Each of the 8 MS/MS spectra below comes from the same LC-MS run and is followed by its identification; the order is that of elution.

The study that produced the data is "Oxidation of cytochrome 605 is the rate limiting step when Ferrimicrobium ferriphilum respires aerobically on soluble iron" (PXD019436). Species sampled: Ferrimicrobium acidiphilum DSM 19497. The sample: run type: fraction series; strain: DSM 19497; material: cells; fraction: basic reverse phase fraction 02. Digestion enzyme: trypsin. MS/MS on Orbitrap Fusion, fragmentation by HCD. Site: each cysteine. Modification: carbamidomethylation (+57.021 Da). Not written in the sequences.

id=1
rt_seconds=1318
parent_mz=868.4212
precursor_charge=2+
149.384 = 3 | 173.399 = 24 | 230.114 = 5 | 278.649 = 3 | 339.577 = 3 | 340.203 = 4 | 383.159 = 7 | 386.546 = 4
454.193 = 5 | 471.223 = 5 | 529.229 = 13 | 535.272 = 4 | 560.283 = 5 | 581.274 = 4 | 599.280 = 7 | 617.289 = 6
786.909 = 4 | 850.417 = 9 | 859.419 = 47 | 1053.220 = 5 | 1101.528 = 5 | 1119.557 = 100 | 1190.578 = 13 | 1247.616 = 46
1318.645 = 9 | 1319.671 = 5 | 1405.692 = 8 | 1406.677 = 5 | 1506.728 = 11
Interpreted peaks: 230.114: b2; 471.223: b5-H2O; 529.229: b6-NH3; 535.272: y5; 560.283: y11++; 599.280: b7-H2O; 617.289: b7; 850.417: y8; 859.419: precursor-H2O++; 1101.528: y11-H2O; 1119.557: y11; 1190.578: y12; 1247.616: y13; 1318.645: y14; 1405.692: y15; 1506.728: y16
Suggested sequence: QTTSAGAPATESVTASEK
Confidence: strong
Mods: none
Neutral mass: 1734.828 Da

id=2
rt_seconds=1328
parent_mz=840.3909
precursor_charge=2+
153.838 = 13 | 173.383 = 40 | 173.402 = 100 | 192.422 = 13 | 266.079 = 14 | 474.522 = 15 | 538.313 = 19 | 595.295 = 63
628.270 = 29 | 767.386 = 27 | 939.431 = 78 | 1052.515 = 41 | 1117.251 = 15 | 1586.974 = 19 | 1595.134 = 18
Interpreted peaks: 595.295: y5; 628.270: b5; 767.386: y7; 939.431: y9; 1052.515: y10
Suggested sequence: [+42.0106]-TQNNQIGDTAPHGER
Confidence: strong
Mods: acetylation on the N-terminus
Neutral mass: 1678.767 Da

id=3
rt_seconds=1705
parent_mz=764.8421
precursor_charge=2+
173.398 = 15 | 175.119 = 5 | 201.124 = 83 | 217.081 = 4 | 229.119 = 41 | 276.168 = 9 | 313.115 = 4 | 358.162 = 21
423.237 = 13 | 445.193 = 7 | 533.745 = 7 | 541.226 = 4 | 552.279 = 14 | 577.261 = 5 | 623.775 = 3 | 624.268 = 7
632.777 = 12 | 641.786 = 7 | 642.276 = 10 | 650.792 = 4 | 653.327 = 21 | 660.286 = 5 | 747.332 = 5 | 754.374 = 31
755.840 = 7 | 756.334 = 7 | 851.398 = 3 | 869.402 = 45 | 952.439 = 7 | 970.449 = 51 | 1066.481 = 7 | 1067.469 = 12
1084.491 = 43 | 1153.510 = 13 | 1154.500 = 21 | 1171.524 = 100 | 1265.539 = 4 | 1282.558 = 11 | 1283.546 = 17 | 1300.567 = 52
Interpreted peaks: 175.119: y1; 201.124: a2; 217.081: internal-ES; 229.119: b2; 276.168: y2; 358.162: b3; 423.237: y3; 445.193: b4; 533.745: y9-H2O++; 541.226: b5-H2O; 552.279: y4; 577.261: y10-H2O++; 641.786: y11-H2O++; 642.276: b6-H2O; 650.792: y11++; 653.327: y5; 660.286: b6; 754.374: y6; 755.840: precursor-H2O++; 756.334: precursor-NH3++; 851.398: y7-H2O; 869.402: y7; 952.439: y8-H2O; 970.449: y8; 1066.481: y9-H2O; 1067.469: y9-NH3; 1084.491: y9; 1153.510: y10-H2O; 1154.500: y10-NH3; 1171.524: y10; 1282.558: y11-H2O; 1283.546: y11-NH3; 1300.567: y11
Suggested sequence: DIESNTDTTEFTR
Confidence: very strong
Mods: none
Neutral mass: 1527.670 Da

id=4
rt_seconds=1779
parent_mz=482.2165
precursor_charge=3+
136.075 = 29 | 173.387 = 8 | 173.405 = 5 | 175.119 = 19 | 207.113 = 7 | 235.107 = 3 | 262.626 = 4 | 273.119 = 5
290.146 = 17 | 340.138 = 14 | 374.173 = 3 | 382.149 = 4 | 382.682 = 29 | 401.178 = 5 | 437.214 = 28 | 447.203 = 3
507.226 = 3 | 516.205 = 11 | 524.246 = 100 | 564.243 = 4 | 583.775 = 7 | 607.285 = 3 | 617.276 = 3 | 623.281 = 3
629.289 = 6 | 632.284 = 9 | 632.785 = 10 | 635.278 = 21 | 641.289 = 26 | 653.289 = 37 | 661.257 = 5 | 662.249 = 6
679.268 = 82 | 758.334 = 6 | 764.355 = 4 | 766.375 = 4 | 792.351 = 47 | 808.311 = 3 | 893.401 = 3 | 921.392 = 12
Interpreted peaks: 136.075: imm(Y); 175.119: y1; 207.113: internal-SF-CO; 235.107: internal-SF; 262.626: y4++; 273.119: y2-NH3; 290.146: y2; 340.138: b5++; 401.178: internal-DRE; 437.214: y3; 516.205: internal-DRED; 524.246: y4; 564.243: b4; 583.775: y9++; 632.284: y10-H2O++; 632.785: y10-H2O++ M+1; 635.278: y5-H2O; 641.289: y10++; 653.289: y5; 661.257: b5-H2O; 679.268: b5; 764.355: a6; 766.375: y6; 792.351: b6; 893.401: a7; 921.392: b7
Suggested sequence: YDREDLESFDR
Confidence: very strong
Mods: none
Neutral mass: 1443.628 Da

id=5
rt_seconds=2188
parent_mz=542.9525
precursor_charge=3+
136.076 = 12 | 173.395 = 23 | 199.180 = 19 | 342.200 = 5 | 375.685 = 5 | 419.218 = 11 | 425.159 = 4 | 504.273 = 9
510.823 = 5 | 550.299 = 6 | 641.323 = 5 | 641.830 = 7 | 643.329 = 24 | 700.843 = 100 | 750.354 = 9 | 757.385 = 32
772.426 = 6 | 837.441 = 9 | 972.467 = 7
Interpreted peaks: 199.180: a2; 342.200: b3; 504.273: y8++; 643.329: y10++; 700.843: y11++; 757.385: y12++
Suggested sequence: LLDFMPIREEHAR
Confidence: strong
Mods: none
Neutral mass: 1625.836 Da

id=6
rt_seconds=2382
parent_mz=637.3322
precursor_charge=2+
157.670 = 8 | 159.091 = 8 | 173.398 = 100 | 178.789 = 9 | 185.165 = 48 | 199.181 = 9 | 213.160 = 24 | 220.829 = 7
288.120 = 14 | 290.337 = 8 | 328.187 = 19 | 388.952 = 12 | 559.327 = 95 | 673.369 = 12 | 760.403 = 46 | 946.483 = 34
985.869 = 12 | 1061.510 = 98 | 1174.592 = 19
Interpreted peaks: 159.091: imm(W); 185.165: a2; 213.160: b2; 328.187: b3; 559.327: y5; 673.369: y6; 760.403: y7; 946.483: y8; 1061.510: y9; 1174.592: y10
Suggested sequence: VLDWSNPPFAK
Confidence: very strong
Mods: none
Neutral mass: 1272.650 Da

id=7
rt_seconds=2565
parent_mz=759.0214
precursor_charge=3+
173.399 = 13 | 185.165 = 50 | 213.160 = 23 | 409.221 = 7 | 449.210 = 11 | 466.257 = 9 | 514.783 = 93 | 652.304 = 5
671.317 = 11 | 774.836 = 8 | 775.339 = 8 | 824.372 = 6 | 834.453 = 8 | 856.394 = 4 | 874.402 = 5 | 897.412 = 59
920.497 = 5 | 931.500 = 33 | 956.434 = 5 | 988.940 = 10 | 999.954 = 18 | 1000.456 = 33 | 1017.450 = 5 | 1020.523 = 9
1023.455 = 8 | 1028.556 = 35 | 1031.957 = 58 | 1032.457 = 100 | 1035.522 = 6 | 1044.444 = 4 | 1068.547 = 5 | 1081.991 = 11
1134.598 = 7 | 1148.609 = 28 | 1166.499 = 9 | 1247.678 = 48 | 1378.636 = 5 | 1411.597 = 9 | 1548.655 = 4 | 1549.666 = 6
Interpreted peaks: 185.165: a2; 213.160: b2; 409.221: y3; 449.210: y7++; 671.317: y5; 774.836: y12++; 775.339: y12++ M+1; 824.372: y13++; 897.412: y7; 999.954: y17-CH4SO++; 1000.456: y17-CH4SO++ M+1; 1023.455: y17-NH3++; 1031.957: y17++; 1032.457: y17++ M+1; 1044.444: y8; 1068.547: b10; 1378.636: b12; 1411.597: y11; 1548.655: y12; 1549.666: y12 M+1
Suggested sequence: LVSNDVVHGFYM[+15.9949]PEFDFSR
Confidence: very strong
Mods: oxidation on M12
Neutral mass: 2274.042 Da
Further peaks fit a co-eluting peptide: IVLVDGHWVEVPPSASMLAVR/3 at m/z 759.08, with 834.453: y8; 920.497: b8; 931.500: y9; 1028.556: y10; 1148.609: b10; 1247.678: b11

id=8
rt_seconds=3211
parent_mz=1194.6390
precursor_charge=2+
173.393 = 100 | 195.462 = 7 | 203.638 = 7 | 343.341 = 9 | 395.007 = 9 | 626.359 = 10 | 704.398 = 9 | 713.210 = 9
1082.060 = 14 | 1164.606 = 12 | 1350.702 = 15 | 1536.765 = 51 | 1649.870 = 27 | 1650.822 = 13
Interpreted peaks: 626.359: b6; 704.398: y6; 1164.606: y10; 1350.702: y12; 1536.765: y14; 1649.870: y15
Suggested sequence: LLPSSQLIGESVMLTDLTLDSR
Confidence: strong
Mods: none
Neutral mass: 2387.263 Da